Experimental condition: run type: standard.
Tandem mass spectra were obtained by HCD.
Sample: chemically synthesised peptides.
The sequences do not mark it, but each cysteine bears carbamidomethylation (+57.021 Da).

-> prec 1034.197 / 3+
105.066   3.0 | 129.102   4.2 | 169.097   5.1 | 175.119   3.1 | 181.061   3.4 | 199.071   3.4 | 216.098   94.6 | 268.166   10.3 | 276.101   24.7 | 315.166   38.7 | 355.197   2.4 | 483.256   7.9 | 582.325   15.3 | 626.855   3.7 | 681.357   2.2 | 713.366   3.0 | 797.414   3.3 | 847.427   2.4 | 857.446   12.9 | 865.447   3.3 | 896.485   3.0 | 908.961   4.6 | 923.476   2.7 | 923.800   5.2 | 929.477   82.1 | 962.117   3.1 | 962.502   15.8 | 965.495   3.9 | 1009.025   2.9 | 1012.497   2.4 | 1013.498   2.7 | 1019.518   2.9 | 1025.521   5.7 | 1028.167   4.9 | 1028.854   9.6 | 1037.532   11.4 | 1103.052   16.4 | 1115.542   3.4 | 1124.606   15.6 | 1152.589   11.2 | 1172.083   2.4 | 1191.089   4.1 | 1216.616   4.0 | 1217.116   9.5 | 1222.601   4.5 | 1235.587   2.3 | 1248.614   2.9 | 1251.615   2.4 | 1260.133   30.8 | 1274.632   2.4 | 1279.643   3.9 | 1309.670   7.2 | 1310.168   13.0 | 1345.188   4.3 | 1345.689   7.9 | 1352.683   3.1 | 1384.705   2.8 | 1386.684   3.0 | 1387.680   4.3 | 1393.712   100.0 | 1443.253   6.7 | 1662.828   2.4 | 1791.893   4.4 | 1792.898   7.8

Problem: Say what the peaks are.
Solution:
175.119 → y1 +R
857.446 → y7
1124.606 → y10 +PGI
626.855 → y11++ +K
865.447 → y15++
908.961 → y16++ +S
1009.025 → y18++ +SL
1103.052 → y20++ +MG
1152.589 → y21++ +V
1216.616 → y22++ +Q
1260.133 → y23++ +S
1309.670 → y24++ +V
1345.188 → y25++ +A
1393.712 → y26++ +P
929.477 → y26+++
1443.253 → y27++ +V
962.502 → y27+++
216.098 → b2 +SQ
315.166 → b3 +V
483.256 → b5 +PA
582.325 → b6 +V
797.414 → b8 +SQ
896.485 → b9 +V
1251.615 → y23-NH3++
1384.705 → y26-H2O++
199.071 → b2-NH3
169.097 → int(PA)
268.166 → int(VPA)
276.101 → int(MGS)
355.197 → int(EKP)
1217.116 → y22++ iso1
1310.168 → y24++ iso1
1345.689 → y25++ iso1

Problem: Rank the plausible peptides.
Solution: SQVPAVSQVMGSLSSNFEKPGIPLSQQER (prob. 0.99)